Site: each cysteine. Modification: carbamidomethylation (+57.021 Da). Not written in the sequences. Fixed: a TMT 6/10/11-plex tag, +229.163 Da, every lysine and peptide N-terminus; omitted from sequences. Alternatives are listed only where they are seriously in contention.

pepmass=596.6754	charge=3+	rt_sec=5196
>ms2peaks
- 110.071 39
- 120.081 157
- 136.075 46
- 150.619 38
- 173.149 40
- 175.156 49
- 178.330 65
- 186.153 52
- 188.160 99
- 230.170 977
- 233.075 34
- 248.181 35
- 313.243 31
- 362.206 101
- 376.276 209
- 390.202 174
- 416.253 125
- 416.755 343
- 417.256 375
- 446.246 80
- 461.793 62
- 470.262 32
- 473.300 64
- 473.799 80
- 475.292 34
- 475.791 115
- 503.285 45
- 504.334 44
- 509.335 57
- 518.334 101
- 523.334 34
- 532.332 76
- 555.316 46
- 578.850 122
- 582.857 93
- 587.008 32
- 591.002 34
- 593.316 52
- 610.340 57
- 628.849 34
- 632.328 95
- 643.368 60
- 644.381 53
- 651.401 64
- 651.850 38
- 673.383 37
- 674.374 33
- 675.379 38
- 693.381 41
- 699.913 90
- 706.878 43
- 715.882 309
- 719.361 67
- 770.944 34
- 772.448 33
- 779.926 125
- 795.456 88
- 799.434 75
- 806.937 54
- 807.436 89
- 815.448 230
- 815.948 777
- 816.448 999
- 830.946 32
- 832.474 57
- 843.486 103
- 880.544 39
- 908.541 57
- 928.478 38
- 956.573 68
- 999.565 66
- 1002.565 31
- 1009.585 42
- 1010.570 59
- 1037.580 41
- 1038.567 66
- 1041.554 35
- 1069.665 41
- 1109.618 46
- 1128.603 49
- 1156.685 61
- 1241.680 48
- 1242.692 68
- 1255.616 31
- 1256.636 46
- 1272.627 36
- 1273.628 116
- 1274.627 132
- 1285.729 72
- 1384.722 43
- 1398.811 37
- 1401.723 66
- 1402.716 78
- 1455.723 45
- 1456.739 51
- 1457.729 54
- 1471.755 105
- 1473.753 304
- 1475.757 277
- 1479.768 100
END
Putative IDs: none found
Precursor neutral mass: 1787.004 Da

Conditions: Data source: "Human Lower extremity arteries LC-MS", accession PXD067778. Source species: Homo sapiens. Recorded for this sample: material: lower extremity artery. Proteins were proteolysed with trypsin. Instrument: TripleTOF 5600, HCD.